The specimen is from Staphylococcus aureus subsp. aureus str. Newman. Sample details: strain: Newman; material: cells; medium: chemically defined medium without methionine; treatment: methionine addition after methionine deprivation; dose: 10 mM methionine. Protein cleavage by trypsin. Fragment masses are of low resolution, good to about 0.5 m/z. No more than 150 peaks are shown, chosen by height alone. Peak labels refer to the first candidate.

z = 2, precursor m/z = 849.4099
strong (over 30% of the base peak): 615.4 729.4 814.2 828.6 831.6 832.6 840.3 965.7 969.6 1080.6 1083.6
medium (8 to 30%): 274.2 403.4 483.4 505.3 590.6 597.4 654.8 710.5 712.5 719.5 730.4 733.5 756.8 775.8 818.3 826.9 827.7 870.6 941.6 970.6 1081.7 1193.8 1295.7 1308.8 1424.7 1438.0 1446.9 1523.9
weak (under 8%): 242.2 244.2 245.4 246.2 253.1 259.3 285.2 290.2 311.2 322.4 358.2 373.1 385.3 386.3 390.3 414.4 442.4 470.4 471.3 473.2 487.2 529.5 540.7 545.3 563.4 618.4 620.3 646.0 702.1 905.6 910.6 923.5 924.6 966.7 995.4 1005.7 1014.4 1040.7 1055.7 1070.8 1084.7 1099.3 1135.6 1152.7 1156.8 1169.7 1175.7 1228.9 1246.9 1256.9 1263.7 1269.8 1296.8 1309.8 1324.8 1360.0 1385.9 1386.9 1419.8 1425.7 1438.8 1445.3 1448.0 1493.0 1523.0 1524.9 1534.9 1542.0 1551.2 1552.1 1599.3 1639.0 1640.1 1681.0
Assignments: 274.2 -> y2 +VR | 403.4 -> y3 +E | 615.4 -> y5 +PD | 729.4 -> y6 +N | 828.6 -> y7 +V | 965.7 -> y8 +H | 483.4 -> y8^2 | 1080.6 -> y9 +D | 1193.8 -> y10 +I | 1308.8 -> y11 +D | 654.8 -> y11^2 | 1438.0 -> y12 +E | 719.5 -> y12^2 | 390.3 -> b3 +FIE | 505.3 -> b4 +D | 618.4 -> b5 +I | 733.5 -> b6 +D | 870.6 -> b7 +H | 969.6 -> b8 +V | 1083.6 -> b9 +N | 1295.7 -> b11 +PD | 1424.7 -> b12 +E | 1523.9 -> b13 +V | 385.3 -> y3-H2O | 712.5 -> y6-NH3 | 1175.7 -> y10-H2O | 1419.8 -> y12-H2O | 710.5 -> y12-H2O^2 | 941.6 -> a8 | 1055.7 -> a9 | 1152.7 -> a10 | 597.4 -> y5-H2O or y10^2 | 840.3 -> precursor-H2O^2 | 730.4 -> y6 iso1 | 966.7 -> y8 iso1 | 970.6 -> b8 iso1 | 1081.7 -> y9 iso1 | 1084.7 -> b9 iso1 | 1296.8 -> b11 iso1 | 1309.8 -> y11 iso1 | 1425.7 -> b12 iso1 | 1438.8 -> y12 iso1 | 1524.9 -> b13 iso1
Match: FIEDIDHVNPDEVR
Estimated confidence: very high
Formula: C74H112N20O26
Monoisotopic mass: 1696.8057 Da
Bonds covered: 11 of 13
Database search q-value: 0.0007
Protein match: Uncharacterized protein (NWMN_1768, A0A0H3KDM7)
Position in protein: 17-30
Order taken from the database: F1-I2, P10-D11